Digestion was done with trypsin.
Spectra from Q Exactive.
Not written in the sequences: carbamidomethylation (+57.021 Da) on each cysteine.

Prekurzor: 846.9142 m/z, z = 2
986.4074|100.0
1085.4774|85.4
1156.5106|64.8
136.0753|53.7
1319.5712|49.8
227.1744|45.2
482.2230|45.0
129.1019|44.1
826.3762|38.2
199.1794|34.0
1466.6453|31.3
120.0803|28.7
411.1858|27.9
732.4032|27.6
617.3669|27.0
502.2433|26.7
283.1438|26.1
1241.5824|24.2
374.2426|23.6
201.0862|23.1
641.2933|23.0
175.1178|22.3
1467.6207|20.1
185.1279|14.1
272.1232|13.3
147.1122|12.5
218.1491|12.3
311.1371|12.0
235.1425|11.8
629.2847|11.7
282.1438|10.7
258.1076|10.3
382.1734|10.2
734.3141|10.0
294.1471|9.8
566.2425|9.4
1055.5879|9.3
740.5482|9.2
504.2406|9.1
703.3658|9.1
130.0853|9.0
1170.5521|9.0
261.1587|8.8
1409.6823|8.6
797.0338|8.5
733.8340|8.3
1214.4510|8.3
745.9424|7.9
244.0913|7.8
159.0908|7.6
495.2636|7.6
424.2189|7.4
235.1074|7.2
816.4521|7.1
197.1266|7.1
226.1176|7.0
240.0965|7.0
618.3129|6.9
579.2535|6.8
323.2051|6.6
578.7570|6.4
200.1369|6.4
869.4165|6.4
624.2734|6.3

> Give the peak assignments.
y8 at 986.4074; y9 at 1085.4774; y10 at 1156.5106; Y immonium at 136.0753; y11 at 1319.5712; b2 at 227.1744; y7 at 826.3762; a2 at 199.1794; y12 at 1466.6453; F immonium at 120.0803; FY-CO internal at 283.1438; b3 at 374.2426; EA internal at 201.0862; y5 at 641.2933; y1 at 175.1178; FY internal at 311.1371; FYA internal at 382.1734; y4 at 504.2406; LF internal at 261.1587; y12++ at 733.8340; LFY internal at 424.2189; YA internal at 235.1074; y10++ 13C at 579.2535; y10++ at 578.7570; y5-NH3 at 624.2734

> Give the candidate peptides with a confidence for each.
LLFYAVCGQHEAER (99%)

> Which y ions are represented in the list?
y1, y4, y5, y7, y8, y9, y10, y11 and y12.

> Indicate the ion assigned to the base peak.
Ion y8 is the peak at m/z 986.4074: the last 8 residues (CGQHEAER), charge 1+.

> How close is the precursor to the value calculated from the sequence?
Calculation gives m/z 846.9118, hence an error of +2.9 ppm.